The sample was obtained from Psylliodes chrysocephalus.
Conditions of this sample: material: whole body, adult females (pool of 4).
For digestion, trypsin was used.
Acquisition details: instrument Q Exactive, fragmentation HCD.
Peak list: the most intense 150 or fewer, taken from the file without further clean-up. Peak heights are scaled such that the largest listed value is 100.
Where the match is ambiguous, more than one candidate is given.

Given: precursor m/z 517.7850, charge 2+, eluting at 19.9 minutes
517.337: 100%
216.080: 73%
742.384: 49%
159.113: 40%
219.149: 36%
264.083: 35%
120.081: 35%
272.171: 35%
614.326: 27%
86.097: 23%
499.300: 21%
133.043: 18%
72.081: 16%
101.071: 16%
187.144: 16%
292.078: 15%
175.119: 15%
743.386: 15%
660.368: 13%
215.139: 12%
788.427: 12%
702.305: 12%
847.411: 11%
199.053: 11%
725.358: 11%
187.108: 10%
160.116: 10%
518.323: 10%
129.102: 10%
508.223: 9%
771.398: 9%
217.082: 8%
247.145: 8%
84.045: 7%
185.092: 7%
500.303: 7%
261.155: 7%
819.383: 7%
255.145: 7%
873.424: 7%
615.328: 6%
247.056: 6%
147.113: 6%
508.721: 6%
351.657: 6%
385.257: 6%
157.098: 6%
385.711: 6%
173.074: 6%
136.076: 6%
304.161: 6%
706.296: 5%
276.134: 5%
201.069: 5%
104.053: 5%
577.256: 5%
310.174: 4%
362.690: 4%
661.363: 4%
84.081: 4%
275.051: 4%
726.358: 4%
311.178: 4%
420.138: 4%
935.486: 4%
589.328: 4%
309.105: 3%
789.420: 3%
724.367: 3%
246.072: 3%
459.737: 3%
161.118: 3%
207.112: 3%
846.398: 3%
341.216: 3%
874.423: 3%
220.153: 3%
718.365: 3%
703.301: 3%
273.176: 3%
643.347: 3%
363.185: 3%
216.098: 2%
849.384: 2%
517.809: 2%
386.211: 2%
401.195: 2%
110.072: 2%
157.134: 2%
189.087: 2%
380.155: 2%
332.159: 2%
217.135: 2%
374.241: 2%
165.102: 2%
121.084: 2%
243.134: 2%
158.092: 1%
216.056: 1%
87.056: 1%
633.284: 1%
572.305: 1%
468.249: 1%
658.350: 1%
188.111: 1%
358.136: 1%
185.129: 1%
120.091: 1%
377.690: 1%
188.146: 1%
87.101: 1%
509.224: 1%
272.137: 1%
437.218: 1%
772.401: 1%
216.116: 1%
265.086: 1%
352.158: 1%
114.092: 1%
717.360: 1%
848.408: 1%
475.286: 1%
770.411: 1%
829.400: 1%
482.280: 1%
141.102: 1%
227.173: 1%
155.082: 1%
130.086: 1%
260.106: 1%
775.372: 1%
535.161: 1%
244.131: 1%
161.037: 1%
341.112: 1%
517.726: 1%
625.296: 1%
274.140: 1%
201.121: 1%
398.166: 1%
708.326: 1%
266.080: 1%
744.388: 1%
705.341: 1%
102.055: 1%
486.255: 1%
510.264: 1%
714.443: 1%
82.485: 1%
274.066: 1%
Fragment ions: 72.081 imm. V, 84.045 imm. Q-17, 84.081 imm. K-17, 86.097 imm. L/I, 87.056 imm. N, 87.101 imm. L/I 13C, 101.071 imm. Q, 120.081 imm. F, 121.084 imm. F 13C, 129.102 y1-18, 130.086 y1-17, 147.113 y1, 219.149 a2, 220.153 a2 13C, 244.131 y2-17, 247.145 b2, 261.155 y2, 374.241 y3, 385.711 y7-18^2+, 386.211 y7-18^2+ 13C, 459.737 y8-17^2+, 468.249 y8^2+, 475.286 y4, 572.305 y5-17, 589.328 y5, 643.347 y6-17, 660.368 y6, 770.411 y7-18, 771.398 y7-17, 772.401 y7-17 13C, 788.427 y7, 935.486 y8
Best hit: VFQANTLNK
Est. probability: 99%
Mods: none | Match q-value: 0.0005 | Protein's organism: Psylliodes chrysocephalus | Residues whose order the peaks leave open: none
Another precursor seems to contribute: C(+57.02)MQDNLPR (2+, m/z 517.23): 175.119 y1, 272.171 y2, 292.078 b2, 385.257 y3, 420.138 b3, 499.300 y4, 535.161 b4, 614.326 y5, 742.384 y6, 873.424 y7